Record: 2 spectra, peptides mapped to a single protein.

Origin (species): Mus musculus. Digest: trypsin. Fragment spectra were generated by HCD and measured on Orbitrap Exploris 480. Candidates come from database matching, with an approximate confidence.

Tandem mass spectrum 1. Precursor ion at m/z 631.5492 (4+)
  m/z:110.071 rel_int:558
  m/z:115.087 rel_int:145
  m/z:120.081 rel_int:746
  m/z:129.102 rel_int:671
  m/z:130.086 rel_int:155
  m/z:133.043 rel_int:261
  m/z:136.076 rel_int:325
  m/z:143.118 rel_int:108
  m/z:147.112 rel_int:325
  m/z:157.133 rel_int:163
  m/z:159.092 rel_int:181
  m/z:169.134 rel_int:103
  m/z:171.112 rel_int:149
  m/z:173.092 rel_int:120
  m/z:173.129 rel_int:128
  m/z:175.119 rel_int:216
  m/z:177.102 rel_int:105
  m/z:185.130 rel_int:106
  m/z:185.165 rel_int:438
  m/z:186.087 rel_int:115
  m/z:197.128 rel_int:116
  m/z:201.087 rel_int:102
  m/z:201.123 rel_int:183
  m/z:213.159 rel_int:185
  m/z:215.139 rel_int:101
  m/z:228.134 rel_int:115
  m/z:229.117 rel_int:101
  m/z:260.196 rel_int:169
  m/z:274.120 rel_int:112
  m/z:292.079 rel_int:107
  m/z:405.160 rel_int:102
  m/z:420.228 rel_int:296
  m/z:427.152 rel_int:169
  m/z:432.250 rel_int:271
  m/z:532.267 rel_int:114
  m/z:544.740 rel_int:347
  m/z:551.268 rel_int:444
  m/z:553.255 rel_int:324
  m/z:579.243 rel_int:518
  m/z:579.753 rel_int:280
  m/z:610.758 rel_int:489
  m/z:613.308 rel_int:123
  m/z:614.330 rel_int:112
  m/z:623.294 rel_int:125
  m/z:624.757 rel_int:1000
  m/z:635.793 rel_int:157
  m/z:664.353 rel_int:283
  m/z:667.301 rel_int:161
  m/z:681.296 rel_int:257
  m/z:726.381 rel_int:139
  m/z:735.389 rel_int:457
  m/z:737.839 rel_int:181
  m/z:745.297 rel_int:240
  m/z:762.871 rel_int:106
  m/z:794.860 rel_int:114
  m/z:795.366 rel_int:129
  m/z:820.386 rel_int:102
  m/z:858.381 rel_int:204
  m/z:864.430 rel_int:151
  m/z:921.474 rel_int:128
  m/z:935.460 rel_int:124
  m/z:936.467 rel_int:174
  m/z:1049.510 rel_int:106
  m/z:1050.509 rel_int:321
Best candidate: DSSHPVHVDNC(+57.02)ILNAEALMC(+57.02)IK [99%]
Identified fragments: b11^2 624.757, y1-H2O 129.102, imm(H) 110.071, y6 735.389, y4 551.268, b10^2 544.740, y1 147.112, y3 420.228, y5 664.353, imm(C(cam)) 133.043, b12^2 681.296, b13^2 737.839, b4 427.152, y2 260.196, y1-NH3 130.086, y7 864.430, b14^2 M+1 795.366, y8 935.460, b14^2 794.860, y9 1049.510, int LMC(+57.02) 405.160

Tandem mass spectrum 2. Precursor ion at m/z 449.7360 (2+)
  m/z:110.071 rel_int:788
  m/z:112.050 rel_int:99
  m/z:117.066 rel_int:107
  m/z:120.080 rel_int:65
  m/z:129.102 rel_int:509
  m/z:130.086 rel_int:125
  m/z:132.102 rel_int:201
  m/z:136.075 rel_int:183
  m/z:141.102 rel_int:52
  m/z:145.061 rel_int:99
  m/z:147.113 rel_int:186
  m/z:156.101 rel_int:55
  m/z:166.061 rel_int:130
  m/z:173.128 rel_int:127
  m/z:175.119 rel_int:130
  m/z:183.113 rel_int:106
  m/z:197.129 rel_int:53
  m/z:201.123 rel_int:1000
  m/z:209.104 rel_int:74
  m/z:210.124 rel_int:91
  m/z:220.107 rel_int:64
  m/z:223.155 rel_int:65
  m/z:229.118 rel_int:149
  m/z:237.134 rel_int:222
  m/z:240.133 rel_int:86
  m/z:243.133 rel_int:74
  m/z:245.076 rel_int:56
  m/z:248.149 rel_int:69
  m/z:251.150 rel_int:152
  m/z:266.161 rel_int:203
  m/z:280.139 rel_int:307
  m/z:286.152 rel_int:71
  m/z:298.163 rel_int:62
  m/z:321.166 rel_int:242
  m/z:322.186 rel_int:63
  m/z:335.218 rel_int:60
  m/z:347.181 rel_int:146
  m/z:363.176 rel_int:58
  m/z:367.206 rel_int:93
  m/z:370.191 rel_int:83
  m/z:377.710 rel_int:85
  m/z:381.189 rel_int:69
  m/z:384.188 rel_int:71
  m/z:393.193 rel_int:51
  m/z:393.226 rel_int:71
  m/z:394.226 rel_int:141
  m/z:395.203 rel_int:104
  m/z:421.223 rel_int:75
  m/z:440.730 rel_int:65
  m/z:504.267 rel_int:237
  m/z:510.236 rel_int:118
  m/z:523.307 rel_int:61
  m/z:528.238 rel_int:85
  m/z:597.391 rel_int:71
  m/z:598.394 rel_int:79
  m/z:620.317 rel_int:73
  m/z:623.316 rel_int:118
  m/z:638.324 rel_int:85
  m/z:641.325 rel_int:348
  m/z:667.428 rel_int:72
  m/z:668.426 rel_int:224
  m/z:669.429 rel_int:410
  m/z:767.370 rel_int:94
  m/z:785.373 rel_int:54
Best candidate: GSLHKDEL [99%]
Identified fragments: imm(H) 110.071, y5 641.325, y5^2 321.166, y4 504.267, y1 132.102, y5-H2O 623.316, a2 117.066, b4 395.203, b2 145.061, b7 767.370, a4 367.206, b3-H2O 240.133, y6^2 377.710, b6 638.324, y7^2 421.223, y2-H2O 243.133, b6-H2O 620.317, b7^2 384.188, int HKD 381.189, p-H2O^2 440.730

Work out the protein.
Prolyl 3-hydroxylase 1 (P3h1, Q3V1T4).

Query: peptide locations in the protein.
DSSHPVHVDNCILNAEALMCIK (584-605), GSLHKDEL (732-739).

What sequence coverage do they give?
30 of 739 residues; coverage 4%.